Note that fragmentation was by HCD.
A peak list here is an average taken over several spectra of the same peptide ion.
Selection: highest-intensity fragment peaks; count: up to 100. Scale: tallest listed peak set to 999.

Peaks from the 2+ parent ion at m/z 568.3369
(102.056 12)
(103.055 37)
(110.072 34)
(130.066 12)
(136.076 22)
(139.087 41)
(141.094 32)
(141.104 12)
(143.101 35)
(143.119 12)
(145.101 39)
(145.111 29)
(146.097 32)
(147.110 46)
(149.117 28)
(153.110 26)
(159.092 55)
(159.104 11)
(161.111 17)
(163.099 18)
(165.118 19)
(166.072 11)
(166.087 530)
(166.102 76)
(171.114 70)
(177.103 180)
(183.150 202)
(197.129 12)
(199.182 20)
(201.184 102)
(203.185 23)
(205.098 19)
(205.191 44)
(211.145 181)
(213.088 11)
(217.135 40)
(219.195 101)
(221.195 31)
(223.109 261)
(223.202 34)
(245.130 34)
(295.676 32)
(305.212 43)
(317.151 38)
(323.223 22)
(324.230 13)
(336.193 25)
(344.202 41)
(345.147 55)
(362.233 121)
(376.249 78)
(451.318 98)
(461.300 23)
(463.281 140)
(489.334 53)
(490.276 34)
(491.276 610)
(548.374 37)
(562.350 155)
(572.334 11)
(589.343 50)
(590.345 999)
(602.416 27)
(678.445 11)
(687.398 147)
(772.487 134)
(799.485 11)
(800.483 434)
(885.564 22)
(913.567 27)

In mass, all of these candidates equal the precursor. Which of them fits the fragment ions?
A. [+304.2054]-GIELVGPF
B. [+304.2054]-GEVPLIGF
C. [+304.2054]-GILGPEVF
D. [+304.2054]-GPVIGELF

Answer: B ([+304.2054]-GEVPLIGF). Looking at matched b and y ions, we get 2 for A, 9 for B, 2 for C and 2 for D.

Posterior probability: 99%
Ions assigned: 102.056 (imm E), 143.119 (internal IG-CO), 166.087 (y1), 171.114 (internal IG), 183.150 (internal PL-CO), 197.129 (internal VP), 205.098 (y2-H2O), 211.145 (internal PL), 223.109 (y2), 305.212 (whole tag), 324.230 (internal PLI), 336.193 (y3), 362.233 (b1), 463.281 (a2), 491.276 (b2), 562.350 (a3), 572.334 (b3-H2O), 590.345 (b3), 687.398 (b4), 772.487 (a5), 800.483 (b5), 885.564 (a6), 913.567 (b6)